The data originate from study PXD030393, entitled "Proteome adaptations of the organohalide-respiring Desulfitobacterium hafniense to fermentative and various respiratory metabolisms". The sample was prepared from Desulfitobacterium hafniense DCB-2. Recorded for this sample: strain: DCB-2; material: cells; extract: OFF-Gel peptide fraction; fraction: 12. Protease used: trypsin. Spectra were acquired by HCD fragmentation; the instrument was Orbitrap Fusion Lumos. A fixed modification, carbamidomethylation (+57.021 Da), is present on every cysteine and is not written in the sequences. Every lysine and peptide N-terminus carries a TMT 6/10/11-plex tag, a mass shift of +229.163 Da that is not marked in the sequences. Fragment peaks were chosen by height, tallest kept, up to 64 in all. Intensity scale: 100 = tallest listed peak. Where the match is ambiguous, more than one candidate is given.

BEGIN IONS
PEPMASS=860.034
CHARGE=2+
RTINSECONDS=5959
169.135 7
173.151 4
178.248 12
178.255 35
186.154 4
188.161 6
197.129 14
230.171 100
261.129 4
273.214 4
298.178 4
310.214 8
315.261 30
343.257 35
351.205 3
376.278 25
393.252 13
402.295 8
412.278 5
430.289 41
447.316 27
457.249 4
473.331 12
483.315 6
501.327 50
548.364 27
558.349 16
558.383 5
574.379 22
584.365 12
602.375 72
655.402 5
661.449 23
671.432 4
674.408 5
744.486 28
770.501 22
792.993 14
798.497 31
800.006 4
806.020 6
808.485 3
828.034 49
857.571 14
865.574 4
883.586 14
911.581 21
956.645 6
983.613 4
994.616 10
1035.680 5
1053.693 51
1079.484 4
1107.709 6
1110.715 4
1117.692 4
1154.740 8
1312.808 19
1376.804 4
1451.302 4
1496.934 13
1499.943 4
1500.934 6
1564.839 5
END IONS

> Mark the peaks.
376.278 -> y1, 447.316 -> y2, 548.364 -> y3, 661.449 -> y4, 808.485 -> y5, 1117.692 -> y8, 1376.804 -> y11, 343.257 -> b1, 430.289 -> b2, 501.327 -> b3, 602.375 -> b4, 798.497 -> b6, 911.581 -> b7, 744.486 -> y5-CH4SO, 857.571 -> y6-CH4SO, 956.645 -> y7-CH4SO, 1053.693 -> y8-CH4SO, 1154.740 -> y9-CH4SO, 1312.808 -> y11-CH4SO, 412.278 -> b2-H2O, 483.315 -> b3-H2O, 584.365 -> b4-H2O, 994.616 -> b8-CH4SO, 1107.709 -> b9-CH4SO, 315.261 -> a1, 402.295 -> a2, 473.331 -> a3, 574.379 -> a4, 770.501 -> a6, 883.586 -> a7, 828.034 -> precursor-CH4SO++, 169.135 -> int PV-CO, 197.129 -> int PV, 261.129 -> int IM(+15.99), 298.178 -> int TPV, 310.214 -> int PVI, 457.249 -> int PVIM(+15.99), 230.171 -> whole tag

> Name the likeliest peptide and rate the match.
{"ISATPVIM(+15.99)LTAK": "99%"}

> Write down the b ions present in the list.
b1, b2, b3, b4, b6 and b7.

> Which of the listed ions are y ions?
y1, y2, y3, y4, y5, y8 and y11.

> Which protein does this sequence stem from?
Stage 0 sporulation protein A homolog (Dhaf_1367, B8G2A5), residues 69 to 80.